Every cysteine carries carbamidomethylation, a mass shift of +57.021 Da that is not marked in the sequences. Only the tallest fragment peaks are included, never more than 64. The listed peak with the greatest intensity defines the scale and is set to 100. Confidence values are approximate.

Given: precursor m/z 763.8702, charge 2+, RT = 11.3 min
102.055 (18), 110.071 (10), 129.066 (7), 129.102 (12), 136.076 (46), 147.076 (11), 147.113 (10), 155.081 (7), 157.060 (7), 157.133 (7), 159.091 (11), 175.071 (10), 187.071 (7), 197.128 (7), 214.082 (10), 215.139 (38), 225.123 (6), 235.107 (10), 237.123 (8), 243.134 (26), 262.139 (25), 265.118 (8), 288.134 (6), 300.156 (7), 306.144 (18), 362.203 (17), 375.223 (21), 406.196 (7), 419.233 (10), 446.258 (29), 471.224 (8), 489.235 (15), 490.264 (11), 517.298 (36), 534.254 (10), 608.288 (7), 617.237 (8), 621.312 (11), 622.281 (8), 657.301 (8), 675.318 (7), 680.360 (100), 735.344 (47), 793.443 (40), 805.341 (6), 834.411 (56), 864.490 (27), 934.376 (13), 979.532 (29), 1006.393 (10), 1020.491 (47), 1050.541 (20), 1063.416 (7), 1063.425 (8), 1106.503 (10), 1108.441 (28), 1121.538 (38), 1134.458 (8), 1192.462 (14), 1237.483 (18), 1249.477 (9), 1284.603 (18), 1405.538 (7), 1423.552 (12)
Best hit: ELYTWVNMQGGTK, probability 99%
Modified residues: none | Monoisotopic mass: 1525.7235 Da | Error: +1.5 ppm | Intensity explained: 38% | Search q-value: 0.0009 | Precursor neutral mass: 1525.726 Da | Residues whose order the peaks leave open: E1-L2, N7-M8, G10-T12
Matched peaks: a1 102.055 | y1-H2O 129.102 | immonium Y 136.076 | y1 147.113 | immonium W 159.091 | a2 215.139 | b2-H2O 225.123 | b2 243.134 | y4 362.203 | b3 406.196 | b4-H2O 489.235 | y5 490.264 | b5-H2O 675.318 | y7 735.344 | y8 834.411 | y9 1020.491 | y10 1121.538 | y11 1284.603

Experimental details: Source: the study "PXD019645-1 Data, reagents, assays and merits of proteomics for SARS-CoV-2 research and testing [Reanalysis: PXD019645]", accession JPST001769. The peptides result from digestion with trypsin. Analysis was carried out on Orbitrap Fusion Lumos.